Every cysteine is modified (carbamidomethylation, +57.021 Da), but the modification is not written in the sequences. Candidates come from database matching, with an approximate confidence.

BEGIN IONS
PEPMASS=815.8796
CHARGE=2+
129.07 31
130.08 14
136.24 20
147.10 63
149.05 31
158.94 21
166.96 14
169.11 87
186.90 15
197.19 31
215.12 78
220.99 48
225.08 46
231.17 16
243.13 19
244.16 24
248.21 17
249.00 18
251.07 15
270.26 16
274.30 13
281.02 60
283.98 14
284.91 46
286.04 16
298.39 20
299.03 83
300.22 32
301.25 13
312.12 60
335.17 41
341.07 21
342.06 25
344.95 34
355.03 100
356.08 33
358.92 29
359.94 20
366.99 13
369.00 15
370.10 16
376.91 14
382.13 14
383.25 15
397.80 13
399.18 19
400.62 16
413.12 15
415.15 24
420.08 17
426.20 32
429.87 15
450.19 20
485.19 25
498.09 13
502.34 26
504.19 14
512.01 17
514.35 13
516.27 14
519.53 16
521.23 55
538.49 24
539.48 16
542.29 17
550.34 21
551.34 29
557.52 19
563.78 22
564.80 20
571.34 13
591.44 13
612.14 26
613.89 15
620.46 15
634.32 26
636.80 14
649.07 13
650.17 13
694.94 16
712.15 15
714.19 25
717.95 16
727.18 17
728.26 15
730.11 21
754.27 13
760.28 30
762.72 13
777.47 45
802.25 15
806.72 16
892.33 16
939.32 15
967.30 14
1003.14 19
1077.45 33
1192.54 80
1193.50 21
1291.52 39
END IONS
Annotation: y1 (147.10), y2 (248.21), y3 (335.17), y4 (450.19), y5 (521.23), y7 (777.47), y8 (892.33), y10 (1077.45), y11 (1192.54), y12 (1291.52), y13++ (694.94), b2 (243.13), y1-H2O (129.07), y5-NH3 (504.19), b2-H2O (225.08), a2 (215.12), a3 (312.12), precursor-H2O++ (806.72), y11 13C (1193.50)
Hits:
1) EIPVDGQDQQADSTK [near certain, 99%]
Chemical formula: C66H107N19O29 | Monoisotopic mass: 1629.7482 Da | Share of listed intensity explained: 28% | Bonds covered: 11 of 14 | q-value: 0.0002 | Protein match: RAS protein activator like 2 (Rasal2, A0A8I6ABU3) | Species: Rattus norvegicus

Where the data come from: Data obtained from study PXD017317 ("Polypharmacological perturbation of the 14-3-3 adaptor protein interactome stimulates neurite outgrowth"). Biological source: Rattus norvegicus. Conditions of this sample: material: cortical neuron lysate; time: 7 days in vitro; extract: GST-14-3-3 epsilon pull-down. Proteins were subjected to digestion with trypsin. Acquired on Orbitrap Fusion. Expect fragment mass errors of up to 0.5 m/z.